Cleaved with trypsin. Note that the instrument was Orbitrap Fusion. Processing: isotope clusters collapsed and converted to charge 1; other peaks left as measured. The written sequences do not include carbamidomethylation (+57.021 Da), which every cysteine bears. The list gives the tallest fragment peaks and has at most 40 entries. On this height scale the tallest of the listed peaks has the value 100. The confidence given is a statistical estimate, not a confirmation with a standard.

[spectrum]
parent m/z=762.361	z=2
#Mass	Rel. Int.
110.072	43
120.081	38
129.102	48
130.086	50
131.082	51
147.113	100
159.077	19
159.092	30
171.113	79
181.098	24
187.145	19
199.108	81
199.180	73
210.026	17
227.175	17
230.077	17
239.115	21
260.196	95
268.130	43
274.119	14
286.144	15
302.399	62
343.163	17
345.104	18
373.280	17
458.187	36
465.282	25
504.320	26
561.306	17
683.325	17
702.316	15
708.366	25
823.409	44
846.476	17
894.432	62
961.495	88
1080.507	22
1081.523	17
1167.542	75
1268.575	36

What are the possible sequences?
SAPTSWADFWDIK, near certain, 99%

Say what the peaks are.
immonium F at 120.081, y1-H2O at 129.102, y1-NH3 at 130.086, a2 at 131.082, y1 at 147.113, b2 at 159.077, immonium W at 159.092, internal-PT-CO at 171.113, internal-PT-H2O at 181.098, internal-PT at 199.108, y2 at 260.196, internal-SW at 274.119, y4 at 561.306, y11++ at 683.325, y5 at 708.366, y6 at 823.409, y7 at 894.432, y8 at 1080.507, y9 at 1167.542, y10 at 1268.575

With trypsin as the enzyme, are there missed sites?
Missed sites: 0.

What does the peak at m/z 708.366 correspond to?
At m/z 708.366 the ion is y5, which denotes the last 5 residues (FWDIK), charge 1+.

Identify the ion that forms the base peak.
The peak at m/z 147.113 belongs to y1, i.e. the last residue (K), charge 1+.